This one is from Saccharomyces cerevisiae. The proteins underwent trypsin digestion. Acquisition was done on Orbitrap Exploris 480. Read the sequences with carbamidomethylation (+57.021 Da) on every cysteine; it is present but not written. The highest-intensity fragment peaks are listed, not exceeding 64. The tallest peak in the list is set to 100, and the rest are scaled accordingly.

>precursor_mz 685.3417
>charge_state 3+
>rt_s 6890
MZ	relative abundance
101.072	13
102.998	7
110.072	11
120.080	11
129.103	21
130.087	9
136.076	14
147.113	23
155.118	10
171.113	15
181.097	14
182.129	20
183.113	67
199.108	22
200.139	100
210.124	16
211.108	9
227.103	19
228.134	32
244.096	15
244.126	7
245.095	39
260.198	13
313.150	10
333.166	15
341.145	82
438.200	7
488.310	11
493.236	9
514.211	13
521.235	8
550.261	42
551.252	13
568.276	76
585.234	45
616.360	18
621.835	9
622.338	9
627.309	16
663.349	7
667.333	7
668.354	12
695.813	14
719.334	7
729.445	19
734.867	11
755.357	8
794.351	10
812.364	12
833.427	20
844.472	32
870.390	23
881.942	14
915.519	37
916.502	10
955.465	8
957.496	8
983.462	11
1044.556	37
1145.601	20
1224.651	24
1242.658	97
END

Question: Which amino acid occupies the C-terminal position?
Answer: K = lysine.

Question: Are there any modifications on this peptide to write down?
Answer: Yes, the peptide has oxidation on M7.

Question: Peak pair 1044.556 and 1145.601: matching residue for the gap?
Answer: Subtraction gives 101.045, which matches the residue mass of threonine (T) (101.048).

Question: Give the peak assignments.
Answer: 147.113 = y1, 260.198 = y2, 488.310 = y4, 616.360 = y5, 729.445 = y6, 844.472 = y7, 915.519 = y8, 1044.556 = y9, 1145.601 = y10, 1242.658 = y11, 621.835 = y11^2+, 228.134 = b2, 568.276 = b5, 812.364 = b7, 129.103 = y1-H2O, 130.087 = y1-NH3, 1224.651 = y11-H2O, 734.867 = y13-H2O^2+, 210.124 = b2-H2O, 211.108 = b2-NH3, 550.261 = b5-H2O, 551.252 = b5-NH3, 794.351 = b7-H2O, 101.072 = a1, 200.139 = a2, 171.113 = internal-PT-CO, 181.097 = internal-PT-H2O, 199.108 = internal-PT, 227.103 = internal-PE, 245.095 = internal-PM[+15.9949], 341.145 = internal-PEN, 438.200 = internal-PENP, 585.234 = internal-PENPM[+15.9949], 622.338 = y11^2+ isotope

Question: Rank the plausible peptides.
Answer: QVPENPM[+15.9949]PTEADIQDILK
Certainty: 0.99